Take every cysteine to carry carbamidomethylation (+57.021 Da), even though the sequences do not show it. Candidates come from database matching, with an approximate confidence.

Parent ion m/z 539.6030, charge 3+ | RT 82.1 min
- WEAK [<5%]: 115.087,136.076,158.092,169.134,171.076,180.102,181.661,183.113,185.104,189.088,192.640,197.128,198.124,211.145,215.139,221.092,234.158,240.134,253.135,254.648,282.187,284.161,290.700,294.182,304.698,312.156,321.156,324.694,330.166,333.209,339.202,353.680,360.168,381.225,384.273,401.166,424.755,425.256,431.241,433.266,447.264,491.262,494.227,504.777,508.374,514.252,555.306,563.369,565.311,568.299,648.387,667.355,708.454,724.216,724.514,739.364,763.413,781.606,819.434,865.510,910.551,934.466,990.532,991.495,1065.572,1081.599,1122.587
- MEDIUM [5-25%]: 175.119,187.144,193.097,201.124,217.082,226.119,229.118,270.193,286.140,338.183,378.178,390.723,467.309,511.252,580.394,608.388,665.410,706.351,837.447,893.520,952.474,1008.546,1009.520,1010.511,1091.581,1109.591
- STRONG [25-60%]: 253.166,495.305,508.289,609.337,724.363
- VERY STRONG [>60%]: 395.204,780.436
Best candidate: IMGSSM[+15.9949]EALIHHFK, 0.50
Neutral mass: 1615.787 Da
Ion assignments:
y2 294.182
y3 431.241
y4 568.299
y7 865.510
Likely interfering peptide: LRPQLGDLDTIGYR [z=3] - y1 175.119, b2 270.193, y2 338.183, y3 395.204, b4 495.305, y4 508.289, b5 608.388, y5 609.337, b6 665.410, y6 724.363, b7 780.436, y7 837.447, b8 893.520, y8 952.474, b9 1008.546, b10 1109.591

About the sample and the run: Species of origin: Mycobacterium tuberculosis H37Rv. The study uses induction of the ribosome-stalling toxin VapC4 in Mycobacterium tuberculosis to find newly synthesized proteins and help annotate open reading frames. A vapC4 expression plasmid was induced (or not) with anhydrotetracycline in a parental strain and a vapBC4 deletion strain, and nascent proteins were labelled and enriched. Cultures induced with anhydrotetracycline 36 h, labelled with azidohomoalanine 12 h; newly synthesized proteins captured on alkyne click-chemistry resin, on-column trypsin digestion; label-free LC-MS/MS on Orbitrap Eclipse. The peptides come from proteins digested with trypsin. Measurements were performed with Orbitrap Eclipse as the instrument.